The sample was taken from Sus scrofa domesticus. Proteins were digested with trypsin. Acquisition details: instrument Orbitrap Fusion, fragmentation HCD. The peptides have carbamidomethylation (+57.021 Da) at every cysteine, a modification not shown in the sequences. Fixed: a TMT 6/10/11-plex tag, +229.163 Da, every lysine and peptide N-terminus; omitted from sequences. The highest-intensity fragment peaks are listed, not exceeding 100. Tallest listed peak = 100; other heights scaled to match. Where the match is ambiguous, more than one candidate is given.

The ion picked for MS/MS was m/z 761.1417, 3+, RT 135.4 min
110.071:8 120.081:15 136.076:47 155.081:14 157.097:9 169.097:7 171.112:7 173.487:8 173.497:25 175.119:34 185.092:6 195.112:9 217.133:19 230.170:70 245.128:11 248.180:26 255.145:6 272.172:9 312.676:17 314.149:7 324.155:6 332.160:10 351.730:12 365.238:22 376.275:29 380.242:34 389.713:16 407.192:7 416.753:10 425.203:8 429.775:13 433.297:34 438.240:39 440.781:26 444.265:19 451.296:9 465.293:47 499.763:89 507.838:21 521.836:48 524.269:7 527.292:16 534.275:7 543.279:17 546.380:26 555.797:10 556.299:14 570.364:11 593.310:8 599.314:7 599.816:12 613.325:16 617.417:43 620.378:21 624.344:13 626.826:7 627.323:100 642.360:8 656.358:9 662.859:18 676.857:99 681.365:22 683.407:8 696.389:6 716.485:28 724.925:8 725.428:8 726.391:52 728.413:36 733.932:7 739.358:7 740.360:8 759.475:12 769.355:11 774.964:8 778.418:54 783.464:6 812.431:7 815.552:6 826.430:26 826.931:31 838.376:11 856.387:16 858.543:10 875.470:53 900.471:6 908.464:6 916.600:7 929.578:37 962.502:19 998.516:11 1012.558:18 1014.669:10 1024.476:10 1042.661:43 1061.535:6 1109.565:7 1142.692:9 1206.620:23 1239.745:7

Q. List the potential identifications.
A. {"GKDVALPPETVVALGK": "very strong, 99%"}

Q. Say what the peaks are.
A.
- 376.275: y1
- 433.297: y2
- 546.380: y3
- 617.417: y4
- 716.485: y5
- 815.552: y6
- 916.600: y7
- 1142.692: y9
- 1239.745: y10
- 620.378: y10²⁺
- 759.475: b3
- 380.242: b3²⁺
- 858.543: b4
- 429.775: b4²⁺
- 929.578: b5
- 465.293: b5²⁺
- 1042.661: b6
- 521.836: b6²⁺
- 570.364: b7²⁺
- 683.407: b9²⁺
- 733.932: b10²⁺
- 783.464: b11²⁺
- 724.925: b10-H2O²⁺
- 1014.669: a6
- 324.155: int. PPE
- 425.203: int. PPET
- 524.269: int. PPETV
- 230.170: whole tag
- 725.428: b10-H2O²⁺ 13C

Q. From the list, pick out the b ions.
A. b3, b4, b5, b6, b7, b9, b10 and b11.

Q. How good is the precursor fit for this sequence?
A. Error +0.3 ppm vs. calculated m/z 761.1415.

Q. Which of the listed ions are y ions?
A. y1, y2, y3, y4, y5, y6, y7, y9 and y10.

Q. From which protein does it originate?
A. Microtubule-associated protein (A0A480TI18), residues 478 to 493; it is shared, with other genes numbering 7.